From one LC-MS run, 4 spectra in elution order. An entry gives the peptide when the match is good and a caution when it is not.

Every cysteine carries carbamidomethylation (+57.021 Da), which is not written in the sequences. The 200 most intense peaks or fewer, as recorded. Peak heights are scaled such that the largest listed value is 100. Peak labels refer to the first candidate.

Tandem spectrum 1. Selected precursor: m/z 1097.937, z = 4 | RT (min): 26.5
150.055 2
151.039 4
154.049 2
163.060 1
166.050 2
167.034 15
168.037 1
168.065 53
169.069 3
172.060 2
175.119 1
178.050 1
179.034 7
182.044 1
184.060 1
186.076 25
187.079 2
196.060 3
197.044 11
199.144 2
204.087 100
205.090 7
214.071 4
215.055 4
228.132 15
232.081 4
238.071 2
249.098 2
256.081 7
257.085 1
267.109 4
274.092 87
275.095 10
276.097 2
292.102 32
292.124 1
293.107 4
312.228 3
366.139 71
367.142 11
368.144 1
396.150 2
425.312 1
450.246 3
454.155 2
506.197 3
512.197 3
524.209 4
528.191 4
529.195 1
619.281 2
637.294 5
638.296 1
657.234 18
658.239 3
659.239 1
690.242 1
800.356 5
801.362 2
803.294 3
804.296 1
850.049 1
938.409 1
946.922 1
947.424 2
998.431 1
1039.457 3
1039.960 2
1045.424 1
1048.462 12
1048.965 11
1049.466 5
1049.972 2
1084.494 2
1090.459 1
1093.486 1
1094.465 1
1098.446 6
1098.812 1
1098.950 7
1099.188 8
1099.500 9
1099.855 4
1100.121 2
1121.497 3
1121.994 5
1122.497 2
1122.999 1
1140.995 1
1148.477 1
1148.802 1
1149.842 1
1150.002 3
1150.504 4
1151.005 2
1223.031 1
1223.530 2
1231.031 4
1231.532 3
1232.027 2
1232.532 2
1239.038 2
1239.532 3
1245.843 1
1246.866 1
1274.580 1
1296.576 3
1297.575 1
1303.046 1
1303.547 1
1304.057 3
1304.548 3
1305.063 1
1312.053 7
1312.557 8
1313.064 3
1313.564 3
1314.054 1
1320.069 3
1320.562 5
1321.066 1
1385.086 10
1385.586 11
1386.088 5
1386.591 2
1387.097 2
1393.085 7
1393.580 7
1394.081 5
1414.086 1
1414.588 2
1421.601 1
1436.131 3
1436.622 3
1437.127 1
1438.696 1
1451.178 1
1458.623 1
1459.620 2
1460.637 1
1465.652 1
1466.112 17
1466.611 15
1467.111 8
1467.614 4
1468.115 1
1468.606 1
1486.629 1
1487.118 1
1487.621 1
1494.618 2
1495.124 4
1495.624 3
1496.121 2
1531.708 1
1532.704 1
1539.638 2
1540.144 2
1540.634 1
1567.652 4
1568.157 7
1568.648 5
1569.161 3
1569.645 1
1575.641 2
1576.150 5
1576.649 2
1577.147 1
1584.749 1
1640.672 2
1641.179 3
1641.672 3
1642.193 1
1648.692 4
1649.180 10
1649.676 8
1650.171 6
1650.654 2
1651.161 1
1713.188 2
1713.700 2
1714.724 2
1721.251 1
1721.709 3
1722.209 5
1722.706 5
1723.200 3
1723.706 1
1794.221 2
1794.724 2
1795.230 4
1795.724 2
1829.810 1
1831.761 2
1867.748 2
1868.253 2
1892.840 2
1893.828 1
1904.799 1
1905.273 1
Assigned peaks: 168.065 ox HexNAc-2H2O; 169.069 ox HexNAc-2H2O M+1; 175.119 y1; 186.076 ox HexNAc-H2O; 187.079 ox HexNAc-H2O M+1; 204.087 ox HexNAc; 205.090 ox HexNAc M+1; 249.098 b2-H2O; 267.109 b2; 274.092 ox NeuAc-H2O; 275.095 ox NeuAc-H2O M+1; 276.097 ox NeuAc-H2O M+2; 292.102 ox NeuAc; 293.107 ox NeuAc M+1; 366.139 ox HexHexNAc; 367.142 ox HexHexNAc M+1; 368.144 ox HexHexNAc M+2; 396.150 b3; 450.246 y3; 506.197 b5-H2O; 524.209 b5; 528.191 ox Hex2HexNAc; 529.195 ox Hex2HexNAc M+1; 619.281 b6-H2O; 637.294 b6; 638.296 b6 M+1; 657.234 ox HexHexNAcNeuAc; 658.239 ox HexHexNAcNeuAc M+1; 659.239 ox HexHexNAcNeuAc M+2; 800.356 b7; 801.362 b7 M+1; 946.922 Y0++; 947.424 Y0++ M+1; 1048.462 Y1++; 1048.965 Y1++ M+1; 1049.466 Y1++ M+2; 1049.972 Y1++ M+3; 1093.486 y9; 1150.002 Y2++; 1150.504 Y2++ M+1; 1151.005 Y2++ M+2; 1231.031 Y3++; 1231.532 Y3++ M+1; 1232.027 Y3++ M+2; 1232.532 Y3++ M+3; 1312.053 Y4++; 1312.557 Y4++ M+1; 1313.064 Y4++ M+2; 1313.564 Y4++ M+3; 1393.085 Y5++; 1393.580 Y5++ M+1; 1394.081 Y5++ M+2; 1892.840 Y0; 1893.828 Y0 M+1
Leading candidate: EHEGAIYPDNTTDFQR carrying about 2496 Da of N-glycan of unsettled composition (very likely)

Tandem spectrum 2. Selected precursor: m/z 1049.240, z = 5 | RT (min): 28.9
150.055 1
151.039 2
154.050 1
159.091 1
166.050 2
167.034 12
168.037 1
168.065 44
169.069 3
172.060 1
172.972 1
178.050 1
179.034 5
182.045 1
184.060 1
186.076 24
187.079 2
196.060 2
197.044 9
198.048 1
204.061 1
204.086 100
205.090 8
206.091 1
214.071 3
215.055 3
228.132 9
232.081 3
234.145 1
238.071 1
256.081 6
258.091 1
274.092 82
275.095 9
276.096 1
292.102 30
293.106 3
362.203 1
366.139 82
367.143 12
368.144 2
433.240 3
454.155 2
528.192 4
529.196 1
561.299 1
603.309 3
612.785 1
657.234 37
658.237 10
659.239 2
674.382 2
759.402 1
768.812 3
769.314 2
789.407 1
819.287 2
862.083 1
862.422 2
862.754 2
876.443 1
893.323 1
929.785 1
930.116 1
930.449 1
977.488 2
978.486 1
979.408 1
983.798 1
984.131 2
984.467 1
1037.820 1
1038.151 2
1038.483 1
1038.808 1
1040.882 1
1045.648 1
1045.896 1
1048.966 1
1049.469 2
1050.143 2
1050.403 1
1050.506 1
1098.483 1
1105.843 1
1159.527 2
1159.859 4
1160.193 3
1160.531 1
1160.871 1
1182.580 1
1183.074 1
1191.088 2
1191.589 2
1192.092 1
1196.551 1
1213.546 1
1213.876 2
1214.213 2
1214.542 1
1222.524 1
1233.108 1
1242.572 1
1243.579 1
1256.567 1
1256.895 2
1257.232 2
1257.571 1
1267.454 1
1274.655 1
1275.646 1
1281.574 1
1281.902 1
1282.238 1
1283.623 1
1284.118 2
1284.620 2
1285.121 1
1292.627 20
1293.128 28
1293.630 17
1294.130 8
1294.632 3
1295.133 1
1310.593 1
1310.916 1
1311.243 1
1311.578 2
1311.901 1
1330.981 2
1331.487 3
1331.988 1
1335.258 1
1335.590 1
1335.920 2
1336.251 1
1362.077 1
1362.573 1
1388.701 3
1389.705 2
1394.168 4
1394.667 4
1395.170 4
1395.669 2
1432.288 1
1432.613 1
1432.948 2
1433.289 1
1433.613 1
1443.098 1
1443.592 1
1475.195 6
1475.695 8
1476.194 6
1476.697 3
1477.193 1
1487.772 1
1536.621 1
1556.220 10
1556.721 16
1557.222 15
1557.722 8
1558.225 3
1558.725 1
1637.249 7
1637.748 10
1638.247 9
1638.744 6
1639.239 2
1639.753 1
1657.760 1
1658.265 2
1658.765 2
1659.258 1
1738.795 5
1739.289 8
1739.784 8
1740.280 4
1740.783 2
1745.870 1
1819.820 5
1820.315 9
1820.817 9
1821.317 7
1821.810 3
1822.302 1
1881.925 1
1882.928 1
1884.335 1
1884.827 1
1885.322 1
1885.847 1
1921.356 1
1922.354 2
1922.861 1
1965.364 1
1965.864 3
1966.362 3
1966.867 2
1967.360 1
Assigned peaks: 168.065 ox HexNAc-2H2O; 169.069 ox HexNAc-2H2O M+1; 186.076 ox HexNAc-H2O; 187.079 ox HexNAc-H2O M+1; 204.086 ox HexNAc; 205.090 ox HexNAc M+1; 206.091 ox HexNAc M+2; 228.132 internal QV; 234.145 y2; 274.092 ox NeuAc-H2O; 275.095 ox NeuAc-H2O M+1; 276.096 ox NeuAc-H2O M+2; 292.102 ox NeuAc; 293.106 ox NeuAc M+1; 366.139 ox HexHexNAc; 367.143 ox HexHexNAc M+1; 368.144 ox HexHexNAc M+2; 433.240 y4; 528.192 ox Hex2HexNAc; 529.196 ox Hex2HexNAc M+1; 561.299 y5; 657.234 ox HexHexNAcNeuAc; 658.237 ox HexHexNAcNeuAc M+1; 659.239 ox HexHexNAcNeuAc M+2; 674.382 y6; 862.083 Y1+++; 862.422 Y1+++ M+1; 862.754 Y1+++ M+2; 876.443 y8; 929.785 Y2+++; 930.116 Y2+++ M+1; 930.449 Y2+++ M+2; 977.488 y9; 978.486 y9 M+1; 1037.820 Y4+++; 1038.151 Y4+++ M+1; 1038.483 Y4+++ M+2; 1038.808 Y4+++ M+3; 1191.088 Y0++; 1191.589 Y0++ M+1; 1192.092 Y0++ M+2; 1274.655 y12; 1292.627 Y1++; 1293.128 Y1++ M+1; 1293.630 Y1++ M+2; 1294.130 Y1++ M+3; 1388.701 y14; 1389.705 y14 M+1; 1394.168 Y2++; 1394.667 Y2++ M+1; 1395.170 Y2++ M+2; 1395.669 Y2++ M+3; 1475.195 Y3++; 1475.695 Y3++ M+1; 1476.194 Y3++ M+2; 1476.697 Y3++ M+3; 1556.220 Y4++; 1556.721 Y4++ M+1; 1557.222 Y4++ M+2; 1557.722 Y4++ M+3; 1637.249 Y5++; 1637.748 Y5++ M+1; 1638.247 Y5++ M+2; 1638.744 Y5++ M+3; 1881.925 y18; 1882.928 y18 M+1
Leading candidate: NN[Glycan:HexNAc5Hex6NeuAc3]ATVHEQVGGPSLTSDLQAQSK (very likely)

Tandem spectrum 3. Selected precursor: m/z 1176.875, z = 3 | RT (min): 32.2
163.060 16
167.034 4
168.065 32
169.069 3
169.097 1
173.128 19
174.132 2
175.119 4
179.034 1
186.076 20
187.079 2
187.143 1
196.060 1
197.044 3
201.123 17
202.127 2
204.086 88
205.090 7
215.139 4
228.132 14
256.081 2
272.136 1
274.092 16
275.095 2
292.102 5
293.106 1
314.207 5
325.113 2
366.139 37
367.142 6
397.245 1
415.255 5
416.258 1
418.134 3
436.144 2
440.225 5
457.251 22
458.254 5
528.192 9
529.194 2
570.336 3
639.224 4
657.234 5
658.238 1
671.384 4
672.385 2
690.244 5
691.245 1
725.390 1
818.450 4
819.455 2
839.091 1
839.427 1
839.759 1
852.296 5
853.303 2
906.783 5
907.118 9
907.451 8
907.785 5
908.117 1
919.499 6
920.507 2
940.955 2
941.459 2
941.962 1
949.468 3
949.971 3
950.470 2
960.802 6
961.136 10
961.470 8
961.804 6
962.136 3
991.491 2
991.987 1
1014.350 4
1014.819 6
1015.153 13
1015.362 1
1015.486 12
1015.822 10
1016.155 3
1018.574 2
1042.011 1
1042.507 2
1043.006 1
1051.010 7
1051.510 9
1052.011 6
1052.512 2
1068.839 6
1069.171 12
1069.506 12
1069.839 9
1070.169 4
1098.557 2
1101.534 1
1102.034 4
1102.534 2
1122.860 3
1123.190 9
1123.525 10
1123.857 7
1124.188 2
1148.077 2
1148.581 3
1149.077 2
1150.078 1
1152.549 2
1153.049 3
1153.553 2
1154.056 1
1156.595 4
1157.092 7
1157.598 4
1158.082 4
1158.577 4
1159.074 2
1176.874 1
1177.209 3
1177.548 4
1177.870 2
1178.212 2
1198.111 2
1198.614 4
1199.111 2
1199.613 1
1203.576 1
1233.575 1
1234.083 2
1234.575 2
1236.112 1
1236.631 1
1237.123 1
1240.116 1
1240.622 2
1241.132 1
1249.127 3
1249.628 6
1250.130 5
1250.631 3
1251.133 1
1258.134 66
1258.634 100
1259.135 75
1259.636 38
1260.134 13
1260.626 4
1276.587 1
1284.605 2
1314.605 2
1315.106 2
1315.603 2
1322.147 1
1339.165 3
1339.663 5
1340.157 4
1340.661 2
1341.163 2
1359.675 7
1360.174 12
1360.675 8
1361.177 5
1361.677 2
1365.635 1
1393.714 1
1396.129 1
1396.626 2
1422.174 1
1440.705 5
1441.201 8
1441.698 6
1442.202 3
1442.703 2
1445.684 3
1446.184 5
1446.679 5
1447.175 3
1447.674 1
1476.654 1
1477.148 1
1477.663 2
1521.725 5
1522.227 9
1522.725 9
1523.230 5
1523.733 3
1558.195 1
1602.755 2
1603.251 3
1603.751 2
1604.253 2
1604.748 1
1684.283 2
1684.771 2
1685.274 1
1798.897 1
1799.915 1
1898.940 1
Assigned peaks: nothing assigned
Leading candidate: none found

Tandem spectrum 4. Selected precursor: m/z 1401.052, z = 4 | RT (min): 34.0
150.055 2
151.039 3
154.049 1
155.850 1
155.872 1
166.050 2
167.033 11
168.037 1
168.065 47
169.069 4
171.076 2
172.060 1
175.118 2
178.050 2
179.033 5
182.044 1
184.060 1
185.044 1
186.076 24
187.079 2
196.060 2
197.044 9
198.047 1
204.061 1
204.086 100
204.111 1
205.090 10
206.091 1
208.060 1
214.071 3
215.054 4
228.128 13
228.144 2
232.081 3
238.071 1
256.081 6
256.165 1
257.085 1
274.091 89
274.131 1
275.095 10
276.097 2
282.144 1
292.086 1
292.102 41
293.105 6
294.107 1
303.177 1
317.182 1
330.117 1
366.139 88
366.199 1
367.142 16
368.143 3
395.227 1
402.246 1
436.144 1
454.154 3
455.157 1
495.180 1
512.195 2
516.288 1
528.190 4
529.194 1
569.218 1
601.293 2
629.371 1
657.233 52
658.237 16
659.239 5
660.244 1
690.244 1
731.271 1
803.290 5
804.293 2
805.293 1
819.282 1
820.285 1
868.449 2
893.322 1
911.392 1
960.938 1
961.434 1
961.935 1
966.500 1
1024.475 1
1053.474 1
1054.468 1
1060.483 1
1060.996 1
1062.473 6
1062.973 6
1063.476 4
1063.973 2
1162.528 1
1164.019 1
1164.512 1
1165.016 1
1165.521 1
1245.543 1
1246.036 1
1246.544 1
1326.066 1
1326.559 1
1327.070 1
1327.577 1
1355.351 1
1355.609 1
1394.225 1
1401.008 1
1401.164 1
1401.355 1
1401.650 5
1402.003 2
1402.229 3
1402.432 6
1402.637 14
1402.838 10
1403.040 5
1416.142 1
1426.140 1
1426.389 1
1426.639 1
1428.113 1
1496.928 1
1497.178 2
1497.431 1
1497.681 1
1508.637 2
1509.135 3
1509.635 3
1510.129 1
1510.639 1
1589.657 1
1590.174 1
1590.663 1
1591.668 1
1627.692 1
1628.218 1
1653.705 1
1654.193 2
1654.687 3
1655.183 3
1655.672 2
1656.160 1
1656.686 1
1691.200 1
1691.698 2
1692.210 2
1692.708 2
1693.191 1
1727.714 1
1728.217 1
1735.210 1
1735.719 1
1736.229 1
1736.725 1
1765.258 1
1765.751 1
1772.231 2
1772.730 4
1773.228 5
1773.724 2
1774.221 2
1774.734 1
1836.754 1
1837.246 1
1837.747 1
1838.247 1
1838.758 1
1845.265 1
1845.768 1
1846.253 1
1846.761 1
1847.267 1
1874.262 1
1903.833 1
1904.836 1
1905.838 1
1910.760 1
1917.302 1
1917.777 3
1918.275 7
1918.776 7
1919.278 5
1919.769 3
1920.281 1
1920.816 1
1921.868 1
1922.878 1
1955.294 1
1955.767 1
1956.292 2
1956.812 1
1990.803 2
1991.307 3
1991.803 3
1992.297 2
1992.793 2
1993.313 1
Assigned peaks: 168.065 ox HexNAc-2H2O; 169.069 ox HexNAc-2H2O M+1; 175.118 y1; 186.076 ox HexNAc-H2O; 187.079 ox HexNAc-H2O M+1; 204.086 ox HexNAc; 205.090 ox HexNAc M+1; 206.091 ox HexNAc M+2; 274.091 ox NeuAc-H2O; 275.095 ox NeuAc-H2O M+1; 276.097 ox NeuAc-H2O M+2; 292.102 ox NeuAc; 293.105 ox NeuAc M+1; 294.107 ox NeuAc M+2; 303.177 y2; 366.139 ox HexHexNAc; 367.142 ox HexHexNAc M+1; 368.143 ox HexHexNAc M+2; 512.195 ox HexHexNAcFuc; 516.288 y4; 528.190 ox Hex2HexNAc; 529.194 ox Hex2HexNAc M+1; 657.233 ox HexHexNAcNeuAc; 658.237 ox HexHexNAcNeuAc M+1; 659.239 ox HexHexNAcNeuAc M+2; 660.244 ox HexHexNAcNeuAc M+3; 960.938 Y0++; 961.434 Y0++ M+1; 961.935 Y0++ M+2; 1062.473 Y1++; 1062.973 Y1++ M+1; 1063.476 Y1++ M+2; 1063.973 Y1++ M+3
Leading candidate: QNQCFYNSSYLNVQR plus an N-glycan near 3680 Da; its composition is open (very likely)

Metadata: Sample details: material: serum. The digest was prepared with trypsin. The method of fragmentation was HCD.